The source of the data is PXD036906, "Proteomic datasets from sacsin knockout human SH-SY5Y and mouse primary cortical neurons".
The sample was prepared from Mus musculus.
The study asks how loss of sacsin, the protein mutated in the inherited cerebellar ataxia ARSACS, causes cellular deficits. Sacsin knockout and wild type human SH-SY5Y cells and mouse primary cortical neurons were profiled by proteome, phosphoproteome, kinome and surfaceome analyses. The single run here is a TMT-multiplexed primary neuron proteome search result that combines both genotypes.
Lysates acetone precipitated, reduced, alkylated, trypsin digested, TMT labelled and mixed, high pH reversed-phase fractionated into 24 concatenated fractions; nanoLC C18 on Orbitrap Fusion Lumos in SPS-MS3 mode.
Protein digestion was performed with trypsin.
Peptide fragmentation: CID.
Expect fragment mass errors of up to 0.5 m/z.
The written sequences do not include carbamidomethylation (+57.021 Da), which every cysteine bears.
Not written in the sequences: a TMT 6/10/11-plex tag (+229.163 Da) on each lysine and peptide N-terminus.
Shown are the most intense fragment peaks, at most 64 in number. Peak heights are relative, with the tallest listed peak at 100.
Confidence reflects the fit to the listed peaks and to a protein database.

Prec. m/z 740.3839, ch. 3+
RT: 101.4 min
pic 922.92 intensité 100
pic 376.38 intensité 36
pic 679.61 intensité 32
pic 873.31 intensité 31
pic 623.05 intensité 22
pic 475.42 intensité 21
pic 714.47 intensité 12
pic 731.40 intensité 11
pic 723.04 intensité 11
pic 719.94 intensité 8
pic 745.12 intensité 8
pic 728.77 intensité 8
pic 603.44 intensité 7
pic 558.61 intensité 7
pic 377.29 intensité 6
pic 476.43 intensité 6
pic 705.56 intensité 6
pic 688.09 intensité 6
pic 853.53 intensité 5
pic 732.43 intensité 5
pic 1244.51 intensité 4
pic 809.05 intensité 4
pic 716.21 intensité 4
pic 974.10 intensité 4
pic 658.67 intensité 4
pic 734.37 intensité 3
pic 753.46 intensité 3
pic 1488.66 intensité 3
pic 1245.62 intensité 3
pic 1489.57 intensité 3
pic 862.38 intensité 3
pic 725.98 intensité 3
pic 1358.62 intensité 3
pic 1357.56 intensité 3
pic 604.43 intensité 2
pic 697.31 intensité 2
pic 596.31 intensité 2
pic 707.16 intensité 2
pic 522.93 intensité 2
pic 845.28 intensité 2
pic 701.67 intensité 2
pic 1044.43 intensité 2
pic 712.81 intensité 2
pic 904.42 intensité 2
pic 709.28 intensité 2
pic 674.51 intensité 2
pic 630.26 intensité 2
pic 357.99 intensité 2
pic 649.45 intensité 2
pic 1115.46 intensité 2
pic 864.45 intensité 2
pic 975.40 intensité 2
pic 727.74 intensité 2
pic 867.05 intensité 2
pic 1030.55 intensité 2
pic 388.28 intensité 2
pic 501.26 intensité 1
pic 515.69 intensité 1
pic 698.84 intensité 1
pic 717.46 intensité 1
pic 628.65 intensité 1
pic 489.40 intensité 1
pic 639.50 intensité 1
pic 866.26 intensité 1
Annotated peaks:
376.38 → y1
475.42 → y2
603.44 → y3
731.40 → y4
862.38 → y5
1044.43 → b9
522.93 → b9^2
1244.51 → b11
623.05 → b11^2
1357.56 → b12
679.61 → b12^2
1488.66 → b13
745.12 → b13^2
809.05 → b14^2
873.31 → b15^2
922.92 → b16^2
714.47 → y4-17
596.31 → b5-18
377.29 → y1 iso1
476.43 → y2 iso1
604.43 → y3 iso1
732.43 → y4 iso1
1245.62 → b11 iso1
1489.57 → b13 iso1
Top candidate: GVGNGDDEAAELMQQVK
How sure: 99%
Alternative assignments: none close
Modified residues: only the fixed ones | Formula: C87[13C]8H157N23[15N]2O33S | Monoisotopic mass: 2218.1305 Da | Share of listed intensity explained: 74% | Bonds covered: 7 of 16 | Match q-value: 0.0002 | Source protein: Microtubule-associated protein RP/EB family member 1 (Mapre1, Q61166) | Protein positions: 185-201 | Species: Mus musculus | Termini: one end was not made by the enzyme